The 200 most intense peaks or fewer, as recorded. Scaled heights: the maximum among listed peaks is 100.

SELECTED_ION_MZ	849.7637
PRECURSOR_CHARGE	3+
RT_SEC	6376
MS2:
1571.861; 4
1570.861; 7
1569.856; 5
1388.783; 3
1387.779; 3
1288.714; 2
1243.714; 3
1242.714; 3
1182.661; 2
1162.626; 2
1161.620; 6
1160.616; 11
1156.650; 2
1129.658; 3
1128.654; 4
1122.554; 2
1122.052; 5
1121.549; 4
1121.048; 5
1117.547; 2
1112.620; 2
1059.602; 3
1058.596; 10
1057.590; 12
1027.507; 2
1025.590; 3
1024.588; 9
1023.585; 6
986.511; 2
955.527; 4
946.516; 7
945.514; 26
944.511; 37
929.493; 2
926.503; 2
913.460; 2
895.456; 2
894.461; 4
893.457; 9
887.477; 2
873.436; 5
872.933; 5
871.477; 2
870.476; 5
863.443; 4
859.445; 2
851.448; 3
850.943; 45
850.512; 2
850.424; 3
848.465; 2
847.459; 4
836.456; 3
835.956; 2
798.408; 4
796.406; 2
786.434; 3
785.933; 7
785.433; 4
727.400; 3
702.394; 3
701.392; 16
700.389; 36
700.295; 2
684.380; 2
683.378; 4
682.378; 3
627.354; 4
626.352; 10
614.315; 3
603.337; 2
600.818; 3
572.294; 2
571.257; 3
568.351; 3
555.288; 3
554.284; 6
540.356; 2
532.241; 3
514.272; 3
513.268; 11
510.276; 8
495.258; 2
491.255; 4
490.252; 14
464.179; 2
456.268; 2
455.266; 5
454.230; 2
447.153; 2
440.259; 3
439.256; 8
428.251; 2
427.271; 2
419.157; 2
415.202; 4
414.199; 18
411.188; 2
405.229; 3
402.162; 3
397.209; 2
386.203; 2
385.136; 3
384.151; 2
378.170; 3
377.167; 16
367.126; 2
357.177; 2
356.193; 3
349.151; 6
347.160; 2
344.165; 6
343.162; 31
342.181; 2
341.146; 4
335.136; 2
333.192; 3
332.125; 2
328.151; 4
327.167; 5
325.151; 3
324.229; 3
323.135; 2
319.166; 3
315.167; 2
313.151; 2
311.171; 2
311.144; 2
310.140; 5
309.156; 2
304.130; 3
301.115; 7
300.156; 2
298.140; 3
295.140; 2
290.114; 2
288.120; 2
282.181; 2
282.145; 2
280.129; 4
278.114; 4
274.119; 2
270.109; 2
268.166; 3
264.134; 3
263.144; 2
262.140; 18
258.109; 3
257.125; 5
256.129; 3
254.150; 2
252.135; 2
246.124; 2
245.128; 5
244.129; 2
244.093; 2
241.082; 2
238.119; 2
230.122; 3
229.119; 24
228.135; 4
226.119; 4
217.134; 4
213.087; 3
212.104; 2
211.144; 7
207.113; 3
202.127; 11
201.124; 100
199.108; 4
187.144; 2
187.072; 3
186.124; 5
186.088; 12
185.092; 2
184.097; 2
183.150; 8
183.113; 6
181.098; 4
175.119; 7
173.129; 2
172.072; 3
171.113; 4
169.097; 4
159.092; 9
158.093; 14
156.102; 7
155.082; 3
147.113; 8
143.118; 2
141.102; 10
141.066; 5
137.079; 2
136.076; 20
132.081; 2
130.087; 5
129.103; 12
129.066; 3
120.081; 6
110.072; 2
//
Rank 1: DINAYNGETPTEK[Carbamidomethyl]LPFPIIDDK
Certainty: 0.90
Modifications: carbamidomethylation on K13; Elemental formula: C114H175N27O39; Mass error: +6.0 ppm; Bonds covered: 15 of 21; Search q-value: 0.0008; Protein's organism: Mus musculus; Precursor neutral mass: 2546.269 Da; Residues the ladder does not order: D1-I2, Y5-E8, P10-E12
Matched peaks: 147.113 y(1), 262.140 y(2), 377.167 y(3), 490.252 y(4), 603.337 y(5), 700.389 y(6), 847.459 y(7), 944.511 y(8), 1057.590 y(9), 1242.714 y(10), 1569.856 y(13), 785.433 y(13)^2+, 835.956 y(14)^2+, 229.119 b(2), 343.162 b(3), 414.199 b(4), 129.103 y(1)-H2O, 130.087 y(1)-NH3, 244.129 y(2)-H2O, 682.378 y(6)-H2O, 342.181 y(6)-NH3^2+, 926.503 y(8)-H2O, 325.151 b(3)-H2O, 201.124 a(2), 315.167 a(3), 386.203 a(4), 158.093 int(NA-CO), 171.113 int(TP-CO), 172.072 int(NG), 181.098 int(TP-H2O), 183.150 int(LP-CO), 186.088 int(NA), 187.072 int(GE), 199.108 int(TP), 211.144 int(LP), 217.134 int(PF-CO), 228.135 int(IN), 245.128 int(PF), 270.109 int(GET-H2O), 278.114 int(YN), 282.145 int(TPT-H2O), 288.120 int(GET), 300.156 int(TPT), 301.115 int(NGE), 310.140 int(ETP-H2O), 324.229 int(PII), 328.151 int(ETP), 335.136 int(YNG), 349.151 int(NAY), 402.162 int(NGET), 428.251 int(EK[Carbamidomethyl]L), 439.256 int(PIID), 455.266 int(LPFP), 464.179 int(YNGE), 513.268 int(PTEK[Carbamidomethyl]), 554.284 int(PIIDD), 568.351 int(PFPII), 626.352 int(PTEK[Carbamidomethyl]L), 683.378 int(PFPIID), 120.081 immonium F, 136.076 immonium Y, 137.079 immonium Y isotope, 202.127 a(2) isotope, 230.122 b(2) isotope, 263.144 y(2) isotope, 311.144 int(ETP-H2O) isotope, 344.165 b(3) isotope, 378.170 y(3) isotope, 415.202 b(4) isotope, 440.259 int(PIID) isotope, 456.268 int(LPFP) isotope, 491.255 y(4) isotope, 514.272 int(PTEK[Carbamidomethyl]) isotope, 555.288 int(PIIDD) isotope, 627.354 int(PTEK[Carbamidomethyl]L) isotope, 684.380 int(PFPIID) isotope, 701.392 y(6) isotope, 702.394 y(6) 2nd isotope, 836.456 y(14)^2+ isotope, 848.465 y(7) isotope, 945.514 y(8) isotope, 946.516 y(8) 2nd isotope, 1058.596 y(9) isotope, 1059.602 y(9) 2nd isotope, 1243.714 y(10) isotope, 1570.861 y(13) isotope, 1571.861 y(13) 2nd isotope

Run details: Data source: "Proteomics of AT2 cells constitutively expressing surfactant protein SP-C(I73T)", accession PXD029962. The material is from Mus musculus. The sample: strain: C57BL/6J; material: isolated lung alveolar type 2 cells; genotype: Sftpc I73T knock-in (I73T/CreERT). The enzyme used for digestion was trypsin. How were the spectra acquired? On Q Exactive HF, using HCD.